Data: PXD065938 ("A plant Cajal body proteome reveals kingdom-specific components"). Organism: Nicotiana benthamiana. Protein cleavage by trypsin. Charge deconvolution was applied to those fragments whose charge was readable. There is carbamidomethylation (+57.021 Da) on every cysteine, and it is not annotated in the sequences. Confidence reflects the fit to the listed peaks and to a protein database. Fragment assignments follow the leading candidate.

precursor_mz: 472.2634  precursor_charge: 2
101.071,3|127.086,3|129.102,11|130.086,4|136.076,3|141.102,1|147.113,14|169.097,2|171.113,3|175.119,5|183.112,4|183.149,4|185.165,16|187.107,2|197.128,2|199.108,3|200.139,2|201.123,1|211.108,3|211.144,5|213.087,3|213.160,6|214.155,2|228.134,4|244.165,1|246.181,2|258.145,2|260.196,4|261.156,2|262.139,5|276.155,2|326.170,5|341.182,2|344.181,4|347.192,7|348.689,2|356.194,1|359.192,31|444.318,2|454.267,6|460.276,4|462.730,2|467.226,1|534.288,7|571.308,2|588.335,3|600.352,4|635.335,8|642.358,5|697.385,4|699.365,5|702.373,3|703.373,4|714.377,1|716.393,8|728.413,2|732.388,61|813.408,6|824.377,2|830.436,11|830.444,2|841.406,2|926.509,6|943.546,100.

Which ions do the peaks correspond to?
101.071 is imm(Q); 129.102 is y(1)-H2O; 130.086 is y(1)-NH3; 147.113 is y(1); 200.139 is a(2); 211.108 is b(2)-NH3; 228.134 is b(2); 258.145 is y(2)-H2O; 276.155 is y(2); 347.192 is y(3); 356.194 is b(3); 460.276 is y(4); 467.226 is b(4)-NH3; 571.308 is y(5)-NH3; 588.335 is y(5); 699.365 is y(6)-NH3; 716.393 is y(6); 813.408 is y(7)-NH3; 830.436 is y(7)

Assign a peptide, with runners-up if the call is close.
LNQQLAEK
Match confidence: 0.99

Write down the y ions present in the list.
y1, y2, y3, y4, y5, y6 and y7.